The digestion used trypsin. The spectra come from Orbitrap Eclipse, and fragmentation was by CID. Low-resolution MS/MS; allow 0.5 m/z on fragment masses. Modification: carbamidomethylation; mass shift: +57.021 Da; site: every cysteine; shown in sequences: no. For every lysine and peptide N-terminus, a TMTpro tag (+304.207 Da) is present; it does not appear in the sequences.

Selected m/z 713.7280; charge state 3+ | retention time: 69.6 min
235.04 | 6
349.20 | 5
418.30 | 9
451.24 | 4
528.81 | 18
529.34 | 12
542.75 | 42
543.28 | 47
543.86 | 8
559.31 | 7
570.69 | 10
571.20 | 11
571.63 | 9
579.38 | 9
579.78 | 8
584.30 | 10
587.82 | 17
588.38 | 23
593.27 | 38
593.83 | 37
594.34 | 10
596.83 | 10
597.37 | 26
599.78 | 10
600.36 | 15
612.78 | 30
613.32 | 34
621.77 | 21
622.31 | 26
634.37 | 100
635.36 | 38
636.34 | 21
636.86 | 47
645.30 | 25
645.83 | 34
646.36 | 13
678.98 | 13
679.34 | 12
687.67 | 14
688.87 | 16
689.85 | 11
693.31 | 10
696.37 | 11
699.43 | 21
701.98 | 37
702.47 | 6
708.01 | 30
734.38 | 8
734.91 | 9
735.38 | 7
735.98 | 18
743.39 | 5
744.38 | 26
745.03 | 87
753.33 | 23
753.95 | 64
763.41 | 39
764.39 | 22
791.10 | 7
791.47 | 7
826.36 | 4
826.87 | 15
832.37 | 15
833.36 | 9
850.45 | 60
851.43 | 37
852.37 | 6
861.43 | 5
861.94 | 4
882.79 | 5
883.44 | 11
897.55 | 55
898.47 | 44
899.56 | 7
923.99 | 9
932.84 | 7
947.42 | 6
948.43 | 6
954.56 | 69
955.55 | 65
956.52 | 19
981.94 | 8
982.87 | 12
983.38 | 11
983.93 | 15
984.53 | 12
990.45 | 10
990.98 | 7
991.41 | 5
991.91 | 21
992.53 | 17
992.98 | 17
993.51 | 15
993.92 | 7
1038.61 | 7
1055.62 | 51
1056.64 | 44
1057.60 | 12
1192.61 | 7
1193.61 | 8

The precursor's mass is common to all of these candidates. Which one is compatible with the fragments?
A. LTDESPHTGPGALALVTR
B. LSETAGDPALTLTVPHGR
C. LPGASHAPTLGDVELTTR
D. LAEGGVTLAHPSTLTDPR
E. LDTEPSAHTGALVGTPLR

Answer: A (LTDESPHTGPGALALVTR). Totals of matched b and y ions: 26 for A, 9 for B, 6 for C, 6 for D and 15 for E.

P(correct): 99%
What each peak is:
- b3+, 634.37
- y10+, 954.56
- b5+, 850.45
- y9+, 897.55
- y11+, 1055.62
- b7++, 543.28
- b4+, 763.41
- b8++, 593.27
- b3+ isotope, 635.36
- b5+ isotope, 851.43
- y13++, 645.83
- b9-H2O++, 612.78
- precursor-H2O+++, 708.01
- b9++, 622.31
- y15++, 753.33
- b4+ isotope, 764.39
- y11++, 528.81
- y14++, 688.87
- b15++, 883.44
- y12++, 596.83
- b1+, 418.30
- b12++, 734.38
- y5+, 559.31
- y12+, 1192.61
- b13++, 791.10
- y11-NH3+, 1038.61
- b6+, 947.42
- y17++, 861.43
- y7+, 743.39
- b14++, 826.36